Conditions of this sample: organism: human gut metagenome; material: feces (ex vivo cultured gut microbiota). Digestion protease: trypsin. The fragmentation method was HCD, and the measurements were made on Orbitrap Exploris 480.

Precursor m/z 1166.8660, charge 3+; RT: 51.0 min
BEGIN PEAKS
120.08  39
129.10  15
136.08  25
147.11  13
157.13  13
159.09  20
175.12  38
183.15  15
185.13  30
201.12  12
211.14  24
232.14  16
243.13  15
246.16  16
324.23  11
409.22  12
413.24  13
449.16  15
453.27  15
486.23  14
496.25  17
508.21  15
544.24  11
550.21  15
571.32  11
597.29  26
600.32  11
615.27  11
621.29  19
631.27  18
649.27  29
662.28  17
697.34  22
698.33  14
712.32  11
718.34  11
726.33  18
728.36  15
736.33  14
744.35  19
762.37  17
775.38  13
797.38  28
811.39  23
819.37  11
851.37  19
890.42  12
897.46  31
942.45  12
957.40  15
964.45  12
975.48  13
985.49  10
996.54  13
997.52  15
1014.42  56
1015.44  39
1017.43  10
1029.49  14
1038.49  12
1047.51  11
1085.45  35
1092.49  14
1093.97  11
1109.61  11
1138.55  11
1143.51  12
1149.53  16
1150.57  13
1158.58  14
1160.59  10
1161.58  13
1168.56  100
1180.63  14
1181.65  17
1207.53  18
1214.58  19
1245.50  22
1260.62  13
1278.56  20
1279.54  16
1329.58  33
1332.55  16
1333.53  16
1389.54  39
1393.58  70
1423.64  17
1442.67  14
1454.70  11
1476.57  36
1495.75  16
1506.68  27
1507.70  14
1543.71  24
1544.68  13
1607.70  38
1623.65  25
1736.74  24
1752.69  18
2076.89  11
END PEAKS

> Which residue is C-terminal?
R = arginine.

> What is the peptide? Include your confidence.
FADDTVIGSQFNQPLLEFSGSC(cam)AGC(cam)AETSYAR 90%

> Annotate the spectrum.
| m/z | ion |
|---|---|
| 120.08 | imm(F) |
| 136.08 | imm(Y) |
| 175.12 | y1 |
| 246.16 | y2 |
| 324.23 | PLL internal |
| 409.22 | y3 |
| 449.16 | b4 |
| 453.27 | PLLE internal |
| 496.25 | y4 |
| 550.21 | b5 |
| 597.29 | y5 |
| 631.27 | b6-H2O |
| 649.27 | b6 |
| 726.33 | y6 |
| 744.35 | b7-H2O |
| 762.37 | b7 |
| 797.38 | y7 |
| 819.37 | b8 |
| 957.40 | y8 |
| 1014.42 | y9 |
| 1017.43 | b10-NH3 |
| 1085.45 | y10 |
| 1093.97 | y20-NH3++ |
| 1245.50 | y11 |
| 1278.56 | b12-NH3 |
| 1332.55 | y12 |
| 1389.54 | y13 |
| 1423.64 | b13 |
| 1476.57 | y14 |
| 1623.65 | y15 |
| 1752.69 | y16 |

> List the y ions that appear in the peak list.
y1, y2, y3, y4, y5, y6, y7, y8, y9, y10, y11, y12, y13, y14, y15 and y16.

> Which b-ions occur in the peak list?
b4, b5, b6, b7, b8 and b13.

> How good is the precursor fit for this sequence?
The expected m/z is 1166.8574, making the error +7.4 ppm.

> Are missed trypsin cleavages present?
The peptide contains none.